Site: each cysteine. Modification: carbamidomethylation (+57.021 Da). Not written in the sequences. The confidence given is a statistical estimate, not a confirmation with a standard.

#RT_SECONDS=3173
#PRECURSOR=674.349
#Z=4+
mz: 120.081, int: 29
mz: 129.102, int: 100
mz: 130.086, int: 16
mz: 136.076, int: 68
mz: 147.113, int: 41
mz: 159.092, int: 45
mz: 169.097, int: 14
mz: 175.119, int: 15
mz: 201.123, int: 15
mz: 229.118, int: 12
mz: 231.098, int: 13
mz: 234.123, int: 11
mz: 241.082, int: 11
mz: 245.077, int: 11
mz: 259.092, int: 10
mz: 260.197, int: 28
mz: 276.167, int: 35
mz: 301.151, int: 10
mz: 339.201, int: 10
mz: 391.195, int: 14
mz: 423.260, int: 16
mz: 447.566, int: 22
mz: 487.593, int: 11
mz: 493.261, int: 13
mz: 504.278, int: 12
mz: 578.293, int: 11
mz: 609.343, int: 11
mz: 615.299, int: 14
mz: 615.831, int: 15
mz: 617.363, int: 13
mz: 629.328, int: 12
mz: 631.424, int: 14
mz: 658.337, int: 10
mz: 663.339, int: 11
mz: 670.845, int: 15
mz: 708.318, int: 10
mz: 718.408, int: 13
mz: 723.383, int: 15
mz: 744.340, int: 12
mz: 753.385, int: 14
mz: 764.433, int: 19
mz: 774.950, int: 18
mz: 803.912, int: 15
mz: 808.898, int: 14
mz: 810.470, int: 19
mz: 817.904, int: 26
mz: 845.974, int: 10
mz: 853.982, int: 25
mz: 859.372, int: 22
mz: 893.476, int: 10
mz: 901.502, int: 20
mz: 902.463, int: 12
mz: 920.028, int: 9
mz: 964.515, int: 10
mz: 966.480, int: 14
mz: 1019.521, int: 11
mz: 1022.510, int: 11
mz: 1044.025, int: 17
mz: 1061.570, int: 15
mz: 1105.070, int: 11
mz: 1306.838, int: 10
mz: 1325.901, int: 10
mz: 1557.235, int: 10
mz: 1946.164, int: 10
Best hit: KVEEEEDESALKRSELVNWYLK
Estimated confidence: 0.99
Monoisotopic mass: 2693.3548 Da
Backbone bonds with an ion: 13 of 21
From protein: DNA replication licensing factor MCM6 (MCM6, Q14566)
Order not shown by the fragments: K1-E4, K12-V17
Explained peaks:
147.113 y1+
260.197 y2+
423.260 y3+
609.343 y4+
723.383 y5+
718.408 y11++
774.950 y12++
810.470 y13++
853.982 y14++
1105.070 y18++
615.299 b5+
744.340 b6+
859.372 b7+
129.102 y1-H2O+
130.086 y1-NH3+
339.201 b3-H2O+
136.076 Imm-Y
159.092 Imm-W

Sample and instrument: Biological source: Homo sapiens. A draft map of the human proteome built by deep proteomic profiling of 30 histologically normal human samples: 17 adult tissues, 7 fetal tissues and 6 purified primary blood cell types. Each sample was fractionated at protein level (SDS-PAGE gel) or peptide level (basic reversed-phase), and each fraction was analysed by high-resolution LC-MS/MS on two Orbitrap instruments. Enzymatic digestion was performed using trypsin. Fragmented using HCD.